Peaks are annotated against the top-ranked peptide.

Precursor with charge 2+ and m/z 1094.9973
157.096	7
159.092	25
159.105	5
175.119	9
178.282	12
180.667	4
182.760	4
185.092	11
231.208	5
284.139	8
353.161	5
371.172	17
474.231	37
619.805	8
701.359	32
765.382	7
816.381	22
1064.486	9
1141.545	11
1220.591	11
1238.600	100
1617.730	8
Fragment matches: 175.119 (y1 +R) | 474.231 (y4 +PSD) | 701.359 (y7 +GAV) | 816.381 (y8 +D) | 1141.545 (y11 +PLD) | 1238.600 (y12 +P) | 619.805 (y12^2) | 1617.730 (y15 +TYD) | 185.092 (b2 +SP) | 371.172 (b3 +W) | 1220.591 (y12-H2O) | 353.161 (b3-H2O) | 157.096 (a2) | 284.139 (int PW) | 159.092 (imm W)
Rank 1: SPWSNTYDPPLDDGAVPSDR
Assignment confidence: 90%
PTMs: none
Formula: C95H137N25O35
Monoisotopic mass: 2187.9709 Da
Precursor mass error: +4.2 ppm
Explained intensity: 87%
Neutral mass: 2187.980 Da
Residues the ladder does not order: S1-P2, S4-N5, T6-D8, P10-D12, G14-V16, P17-D19

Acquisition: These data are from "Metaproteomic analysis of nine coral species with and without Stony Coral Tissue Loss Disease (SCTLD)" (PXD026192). Experimental condition: organism: Pseudodiploria strigosa; material: coral nubbin (tissue with skeleton). The protease here was trypsin. Instrument for these spectra: Orbitrap Fusion Lumos.